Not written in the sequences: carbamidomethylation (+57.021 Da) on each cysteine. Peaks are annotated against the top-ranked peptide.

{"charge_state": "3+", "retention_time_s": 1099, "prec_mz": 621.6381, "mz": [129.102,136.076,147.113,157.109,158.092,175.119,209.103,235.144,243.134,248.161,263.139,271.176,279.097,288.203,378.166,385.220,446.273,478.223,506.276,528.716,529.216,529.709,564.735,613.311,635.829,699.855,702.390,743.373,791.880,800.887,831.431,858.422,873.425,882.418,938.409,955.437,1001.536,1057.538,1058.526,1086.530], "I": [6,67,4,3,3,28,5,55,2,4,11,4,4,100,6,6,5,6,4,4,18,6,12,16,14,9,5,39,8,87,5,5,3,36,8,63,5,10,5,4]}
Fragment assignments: y1 175.119; y4 446.273; y7 702.390; y8 831.431; y12++ 635.829; y13++ 699.855; y14++ 743.373; y15++ 800.887; y16++ 882.418; b2 263.139; b3 378.166; y1-H2O 157.109; y1-NH3 158.092; y15-H2O++ 791.880; a2 235.144; internal YD 279.097; immonium Y 136.076
Interpretation: VYDSQGRPEEGAQAVTR [very high]
Calculated monoisotopic mass: 1861.8919 Da
Mass error: +0.3 ppm
Intensity explained: 56%
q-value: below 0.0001
Measured neutral mass: 1861.892 Da
Stretches of unproven order: G6-E9, G11-Q13, A14-T16

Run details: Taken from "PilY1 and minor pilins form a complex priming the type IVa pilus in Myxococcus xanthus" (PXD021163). Species sampled: Myxococcus xanthus DK 1622. Experimental condition: strain: DK1622 derivative. Proteins were subjected to digestion with trypsin. The data come from Q Exactive.